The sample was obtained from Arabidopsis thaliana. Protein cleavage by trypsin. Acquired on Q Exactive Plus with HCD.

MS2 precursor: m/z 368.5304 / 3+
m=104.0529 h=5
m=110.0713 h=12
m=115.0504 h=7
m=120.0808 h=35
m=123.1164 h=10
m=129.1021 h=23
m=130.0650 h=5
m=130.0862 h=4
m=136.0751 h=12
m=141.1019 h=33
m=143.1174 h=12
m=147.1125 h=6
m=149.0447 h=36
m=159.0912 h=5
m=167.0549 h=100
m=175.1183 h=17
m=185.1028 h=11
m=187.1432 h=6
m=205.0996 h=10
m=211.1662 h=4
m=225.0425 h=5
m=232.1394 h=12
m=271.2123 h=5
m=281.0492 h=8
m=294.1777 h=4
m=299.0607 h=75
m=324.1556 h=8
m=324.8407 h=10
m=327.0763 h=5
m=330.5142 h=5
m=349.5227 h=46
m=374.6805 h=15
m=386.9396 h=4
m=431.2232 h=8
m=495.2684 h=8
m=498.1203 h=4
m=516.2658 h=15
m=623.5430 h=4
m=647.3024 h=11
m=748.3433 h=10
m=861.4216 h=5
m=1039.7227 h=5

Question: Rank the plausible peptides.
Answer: K(+114.04)LTMFHGR 99%

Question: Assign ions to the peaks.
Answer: 104.0529 Imm-M; 110.0713 Imm-H; 120.0808 Imm-F; 175.1183 y1; 185.1028 y3++; 232.1394 y2; 324.1556 y5++; 374.6805 y6++; 431.2232 y7++; 516.2658 y4; 647.3024 y5

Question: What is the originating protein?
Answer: Phosphoenolpyruvate carboxylase 2 (PPC2, Q5GM68), residues 627 to 634 (other genes whose proteins hold it: 7).

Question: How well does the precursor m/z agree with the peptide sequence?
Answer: Computed m/z 368.5308, giving -1.1 ppm error.

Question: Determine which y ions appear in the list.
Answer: y1, y2, y3, y4, y5, y6 and y7.

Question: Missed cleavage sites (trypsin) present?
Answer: Count: 0.